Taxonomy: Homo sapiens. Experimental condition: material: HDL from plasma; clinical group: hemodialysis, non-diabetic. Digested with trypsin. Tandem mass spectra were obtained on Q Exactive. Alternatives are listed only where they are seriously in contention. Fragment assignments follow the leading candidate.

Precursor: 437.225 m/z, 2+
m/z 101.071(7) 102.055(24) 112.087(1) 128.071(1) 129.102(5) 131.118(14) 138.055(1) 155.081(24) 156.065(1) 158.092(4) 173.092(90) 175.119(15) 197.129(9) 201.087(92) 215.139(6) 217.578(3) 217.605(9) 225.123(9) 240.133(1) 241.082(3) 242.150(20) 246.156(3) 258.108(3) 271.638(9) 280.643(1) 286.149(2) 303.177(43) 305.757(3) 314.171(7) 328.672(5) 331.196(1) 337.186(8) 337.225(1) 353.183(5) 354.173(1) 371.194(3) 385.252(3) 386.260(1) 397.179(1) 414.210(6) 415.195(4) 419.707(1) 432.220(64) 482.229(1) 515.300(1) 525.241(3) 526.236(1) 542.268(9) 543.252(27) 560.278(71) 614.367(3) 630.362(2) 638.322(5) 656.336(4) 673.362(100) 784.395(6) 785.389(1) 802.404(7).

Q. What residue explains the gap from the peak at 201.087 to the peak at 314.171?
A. The distance between the peaks is 113.084, which fits the residue mass of leucine or isoleucine (L/I), 113.084.

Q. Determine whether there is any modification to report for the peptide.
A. Nope.

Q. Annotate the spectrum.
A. Imm-Q 101.071, Imm-E 102.055, Imm-R-NH3 112.087, y1-NH3 158.092, a2 173.092, y1 175.119, b2 201.087, internal-LQ 242.150, y2 246.156, internal-QE 258.108, y5-H2O(2+) 271.638, y5(2+) 280.643, y3-NH3 286.149, y3 303.177, b3 314.171, y6-NH3(2+) 328.672, y6(2+) 337.186, internal-ELQ-H2O 353.183, internal-ELQ 371.194, y4-H2O 414.210, y4-NH3 415.195, y4 432.220, y5-H2O 542.268, y5-NH3 543.252, y5 560.278, y6-NH3 656.336, y6 673.362, y7-H2O 784.395, y7 802.404

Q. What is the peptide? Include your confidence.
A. AELQEGAR (prob. 99%)